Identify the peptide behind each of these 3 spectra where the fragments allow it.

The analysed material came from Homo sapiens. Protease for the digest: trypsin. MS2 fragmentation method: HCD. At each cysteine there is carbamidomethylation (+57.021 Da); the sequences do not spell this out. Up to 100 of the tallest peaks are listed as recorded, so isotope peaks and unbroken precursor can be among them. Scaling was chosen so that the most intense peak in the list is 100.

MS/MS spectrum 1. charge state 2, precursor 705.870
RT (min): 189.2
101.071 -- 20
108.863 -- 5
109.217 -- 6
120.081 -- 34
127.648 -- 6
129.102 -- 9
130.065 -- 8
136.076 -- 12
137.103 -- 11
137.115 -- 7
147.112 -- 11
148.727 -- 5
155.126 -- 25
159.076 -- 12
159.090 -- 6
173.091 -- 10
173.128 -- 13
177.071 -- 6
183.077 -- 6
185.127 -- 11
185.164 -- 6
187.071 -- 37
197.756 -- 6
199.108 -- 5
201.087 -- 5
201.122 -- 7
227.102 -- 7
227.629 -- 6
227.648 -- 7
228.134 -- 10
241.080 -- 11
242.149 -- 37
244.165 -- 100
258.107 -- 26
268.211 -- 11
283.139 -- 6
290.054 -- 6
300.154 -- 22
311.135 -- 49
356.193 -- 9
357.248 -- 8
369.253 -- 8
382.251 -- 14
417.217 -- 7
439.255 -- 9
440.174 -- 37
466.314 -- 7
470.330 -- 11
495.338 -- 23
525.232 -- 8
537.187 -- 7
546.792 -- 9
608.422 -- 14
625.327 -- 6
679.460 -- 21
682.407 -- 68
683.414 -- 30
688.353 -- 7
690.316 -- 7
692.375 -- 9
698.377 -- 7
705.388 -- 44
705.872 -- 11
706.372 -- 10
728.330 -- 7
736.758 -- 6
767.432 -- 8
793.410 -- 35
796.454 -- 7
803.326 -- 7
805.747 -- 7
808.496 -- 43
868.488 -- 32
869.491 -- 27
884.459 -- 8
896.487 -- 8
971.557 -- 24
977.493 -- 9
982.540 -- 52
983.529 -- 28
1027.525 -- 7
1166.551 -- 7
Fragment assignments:
mz,ion
101.071,imm(Q)
129.102,y(1)-H2O
147.112,y(1)
159.076,a(2)
159.090,imm(W)
187.071,b(2)
244.165,y(2)
300.154,b(3)
356.193,int(LQN)
357.248,y(3)
439.255,int(PDLL)
470.330,y(4)
525.232,b(5)-NH3
546.792,y(9)-H2O++
682.407,y(6)
683.414,y(6) isotope
728.330,b(6)
868.488,y(7)
869.491,y(7) isotope
982.540,y(8)
Proposed peptide: GELQNWPDLLPK as its M+1 isotope
Confidence: 80%
Other candidates: GELQN(deam)WPDLLPK, probability 5%; GELQ(deam)NWPDLLPK, probability 5%
Species: Homo sapiens
Precursor neutral mass: 1409.725 Da (M+1 peak)

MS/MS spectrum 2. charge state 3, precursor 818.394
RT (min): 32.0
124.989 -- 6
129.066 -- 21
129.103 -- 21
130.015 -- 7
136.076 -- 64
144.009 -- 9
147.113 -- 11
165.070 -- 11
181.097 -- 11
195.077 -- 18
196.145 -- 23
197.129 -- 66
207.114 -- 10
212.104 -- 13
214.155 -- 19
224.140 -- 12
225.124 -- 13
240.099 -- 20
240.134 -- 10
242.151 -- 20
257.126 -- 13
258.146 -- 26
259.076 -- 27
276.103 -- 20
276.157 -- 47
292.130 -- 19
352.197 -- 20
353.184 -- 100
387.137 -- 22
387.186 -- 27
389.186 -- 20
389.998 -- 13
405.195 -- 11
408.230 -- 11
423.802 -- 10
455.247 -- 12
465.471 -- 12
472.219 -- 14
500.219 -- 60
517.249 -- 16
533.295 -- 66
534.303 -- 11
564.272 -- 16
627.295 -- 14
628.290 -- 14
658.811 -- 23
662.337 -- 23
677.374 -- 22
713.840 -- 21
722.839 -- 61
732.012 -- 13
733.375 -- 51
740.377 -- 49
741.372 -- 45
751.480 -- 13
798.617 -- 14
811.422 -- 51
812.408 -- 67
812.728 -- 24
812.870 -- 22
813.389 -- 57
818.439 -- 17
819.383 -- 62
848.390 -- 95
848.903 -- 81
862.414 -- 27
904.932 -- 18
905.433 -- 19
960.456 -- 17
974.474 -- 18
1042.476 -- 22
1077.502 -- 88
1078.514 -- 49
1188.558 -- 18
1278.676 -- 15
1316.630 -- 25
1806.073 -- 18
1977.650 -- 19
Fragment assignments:
mz,ion
129.103,y(1)-H2O
136.076,imm(Y)
147.113,y(1)
214.155,a(2)
224.140,b(2)-H2O
225.124,b(2)-NH3
242.151,b(2)
257.126,int(QQ)
258.146,y(2)-H2O
276.103,int(QM(ox))
276.157,y(2)
292.130,int(YQ)
352.197,b(3)-H2O
353.184,b(3)-NH3
387.186,y(3)-H2O
389.186,int(LQM(ox))
405.195,y(3)
500.219,b(4)-NH3
517.249,b(4)
533.295,y(4)
534.303,y(4) isotope
627.295,b(5)-H2O
658.811,y(11)-NH3++
662.337,y(5)
722.839,y(12)-NH3++
733.375,y(6)
740.377,b(6)-H2O
811.422,b(7)-H2O
812.408,b(7)-NH3
812.728,precursor-NH3+++
812.870,y(13)++
848.390,y(14)++
862.414,y(7)
904.932,y(15)++
905.433,y(15)++ isotope
960.456,y(16)-NH3++
974.474,b(8)-H2O
1042.476,y(17)++
1077.502,y(9)
1078.514,y(9) isotope
1188.558,y(10)-NH3
Proposed peptide: QLQM(ox)QIAYQQQSQEAEKEEK
Confidence: 99%
Modifications: oxidation on M4
Molecular formula: C102H165N29O39S
Species: Homo sapiens
Precursor neutral mass: 2452.160 Da

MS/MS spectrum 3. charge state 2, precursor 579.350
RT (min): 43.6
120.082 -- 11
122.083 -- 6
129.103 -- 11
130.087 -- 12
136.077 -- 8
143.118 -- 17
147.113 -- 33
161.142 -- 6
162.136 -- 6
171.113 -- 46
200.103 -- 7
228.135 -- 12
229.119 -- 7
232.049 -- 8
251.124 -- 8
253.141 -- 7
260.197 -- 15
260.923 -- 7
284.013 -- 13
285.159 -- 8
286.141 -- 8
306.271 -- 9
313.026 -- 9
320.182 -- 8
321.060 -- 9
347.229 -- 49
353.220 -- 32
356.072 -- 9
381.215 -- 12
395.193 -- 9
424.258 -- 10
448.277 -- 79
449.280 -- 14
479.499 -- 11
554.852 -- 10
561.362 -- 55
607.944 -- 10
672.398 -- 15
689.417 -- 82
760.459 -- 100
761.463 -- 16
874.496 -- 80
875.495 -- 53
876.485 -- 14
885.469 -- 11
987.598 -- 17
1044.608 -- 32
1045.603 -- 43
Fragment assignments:
mz,ion
129.103,y(1)-H2O
130.087,y(1)-NH3
143.118,a(2)
147.113,y(1)
171.113,b(2)
200.103,int(AQ)
228.135,int(LN)
260.197,y(2)
347.229,y(3)
381.215,b(4)-NH3
448.277,y(4)
449.280,y(4) isotope
561.362,y(5)
672.398,y(6)-NH3
689.417,y(6)
760.459,y(7)
761.463,y(7) isotope
874.496,y(8)
875.495,y(8) isotope
1044.608,y(10)
Proposed peptide: LGLNAQITSIK
Confidence: 99%
Modifications: none
Molecular formula: C51H92N14O16
Species: Homo sapiens
Precursor neutral mass: 1156.685 Da